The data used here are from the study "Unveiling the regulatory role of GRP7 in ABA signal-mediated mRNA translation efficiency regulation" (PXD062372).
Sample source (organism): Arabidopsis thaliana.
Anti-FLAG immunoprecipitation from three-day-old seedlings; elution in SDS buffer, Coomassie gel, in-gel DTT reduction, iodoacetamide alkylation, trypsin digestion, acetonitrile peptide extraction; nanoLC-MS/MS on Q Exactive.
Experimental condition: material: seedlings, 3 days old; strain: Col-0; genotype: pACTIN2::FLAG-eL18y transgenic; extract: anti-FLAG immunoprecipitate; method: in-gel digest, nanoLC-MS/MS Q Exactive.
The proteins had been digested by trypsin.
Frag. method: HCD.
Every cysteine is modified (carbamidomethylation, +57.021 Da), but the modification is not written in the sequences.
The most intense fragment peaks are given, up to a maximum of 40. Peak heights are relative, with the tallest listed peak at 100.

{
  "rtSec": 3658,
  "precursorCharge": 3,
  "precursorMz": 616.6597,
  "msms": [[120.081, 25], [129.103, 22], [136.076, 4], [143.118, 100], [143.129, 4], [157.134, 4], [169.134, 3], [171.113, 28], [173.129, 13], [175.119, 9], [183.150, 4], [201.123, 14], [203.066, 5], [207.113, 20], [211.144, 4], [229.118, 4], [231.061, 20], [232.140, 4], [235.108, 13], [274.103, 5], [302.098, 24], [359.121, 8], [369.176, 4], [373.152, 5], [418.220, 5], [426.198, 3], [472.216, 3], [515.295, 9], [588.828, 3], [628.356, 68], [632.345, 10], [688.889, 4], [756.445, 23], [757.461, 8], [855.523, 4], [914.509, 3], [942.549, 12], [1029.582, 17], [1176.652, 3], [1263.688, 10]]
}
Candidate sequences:
1. GLDDAISFSSVKPIWGR 99%
Precursor error: -0.3 ppm; Backbone bonds with an ion: 12 of 16; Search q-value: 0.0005; Observed mass: 1846.957 Da; Order not shown by the fragments: G1-L2, D3-A5, P13-I14
Peak annotations:
- 175.119: y1
- 232.140: y2
- 418.220: y3
- 628.356: y5
- 756.445: y6
- 855.523: y7
- 942.549: y8
- 1029.582: y9
- 515.295: y9++
- 1176.652: y10
- 588.828: y10++
- 1263.688: y11
- 632.345: y11++
- 688.889: y12++
- 171.113: b2
- 143.118: a2
- 173.129: int. IS-CO
- 183.150: int. PI-CO
- 201.123: int. IS
- 203.066: int. DD-CO
- 207.113: int. SF-CO
- 211.144: int. PI
- 229.118: int. LD
- 231.061: int. DD
- 235.108: int. SF
- 302.098: int. DDA
- 120.081: Imm-F